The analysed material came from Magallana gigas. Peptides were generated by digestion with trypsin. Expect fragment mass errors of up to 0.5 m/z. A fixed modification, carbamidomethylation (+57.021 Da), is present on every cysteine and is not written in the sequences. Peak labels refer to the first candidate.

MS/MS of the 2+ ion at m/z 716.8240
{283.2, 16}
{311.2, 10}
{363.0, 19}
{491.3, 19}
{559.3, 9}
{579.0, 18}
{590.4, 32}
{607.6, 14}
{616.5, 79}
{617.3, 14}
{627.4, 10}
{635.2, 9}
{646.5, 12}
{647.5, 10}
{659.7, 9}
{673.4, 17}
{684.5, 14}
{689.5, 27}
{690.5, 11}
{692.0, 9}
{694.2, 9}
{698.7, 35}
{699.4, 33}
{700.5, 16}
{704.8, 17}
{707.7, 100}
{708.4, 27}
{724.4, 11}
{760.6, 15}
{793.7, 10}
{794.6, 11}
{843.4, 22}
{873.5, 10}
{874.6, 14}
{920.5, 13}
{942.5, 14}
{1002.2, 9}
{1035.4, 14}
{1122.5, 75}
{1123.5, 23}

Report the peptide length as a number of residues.
Peptide length = 12 residues.

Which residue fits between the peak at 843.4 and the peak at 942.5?
A gap of 99.1 fits valine (V), residue mass 99.1.

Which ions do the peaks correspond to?
491.3: y_4, 590.4: y_5, 689.5: y_6, 760.6: y_7, 920.5: y_8, 1035.4: y_9, 1122.5: y_10, 311.2: b_2, 673.4: b_5, 843.4: b_7, 942.5: b_8, 283.2: a_2, 707.7: parent-18^2, 690.5: y_6 iso1, 1123.5: y_10 iso1

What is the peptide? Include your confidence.
YFSDCAVVQESK (confidence 0.99)

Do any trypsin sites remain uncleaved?
None were missed.

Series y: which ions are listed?
y4, y5, y6, y7, y8, y9 and y10.